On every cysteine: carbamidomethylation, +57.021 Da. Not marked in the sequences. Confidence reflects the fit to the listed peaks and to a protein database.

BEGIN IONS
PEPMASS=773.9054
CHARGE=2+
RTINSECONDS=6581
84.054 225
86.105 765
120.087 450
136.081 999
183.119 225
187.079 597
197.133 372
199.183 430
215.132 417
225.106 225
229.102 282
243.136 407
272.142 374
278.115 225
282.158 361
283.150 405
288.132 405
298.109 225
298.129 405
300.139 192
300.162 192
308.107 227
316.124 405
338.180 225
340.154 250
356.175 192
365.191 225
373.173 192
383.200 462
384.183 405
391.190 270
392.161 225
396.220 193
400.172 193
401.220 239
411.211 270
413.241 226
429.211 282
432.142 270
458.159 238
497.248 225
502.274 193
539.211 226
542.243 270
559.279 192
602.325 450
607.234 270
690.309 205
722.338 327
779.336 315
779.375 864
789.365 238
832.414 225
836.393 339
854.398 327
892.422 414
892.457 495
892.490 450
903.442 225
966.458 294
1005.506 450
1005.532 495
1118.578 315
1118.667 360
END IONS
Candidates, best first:
- EGEILLIGYGNGVGR (0.99)
Molecular formula: C68H111N19O22
Precursor error: -12.2 ppm
Share of listed intensity explained: 18%
Bonds covered: 8 of 14
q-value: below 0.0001
Protein match: 1-deoxy-D-xylulose-5-phosphate synthase (dxs, O25121)
Position in protein: 494-508
Taxon: Helicobacter pylori
Order not shown by the fragments: E1-E3, N11-R15
Ion assignments: y5 at 502.27; y6 at 559.28; y7 at 722.34; y8 at 779.38; y9 at 892.46; y10 at 1005.53; y11 at 1118.67; b3 at 316.12; b4 at 429.21; b3-18 at 298.11

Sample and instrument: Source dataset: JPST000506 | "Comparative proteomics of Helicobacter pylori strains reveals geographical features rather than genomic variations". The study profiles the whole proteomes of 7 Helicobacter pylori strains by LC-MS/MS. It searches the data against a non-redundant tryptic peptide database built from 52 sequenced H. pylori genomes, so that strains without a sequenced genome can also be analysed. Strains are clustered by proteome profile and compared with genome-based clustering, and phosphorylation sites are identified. Sample conditions: organism: Helicobacter pylori. Digestion protease: trypsin.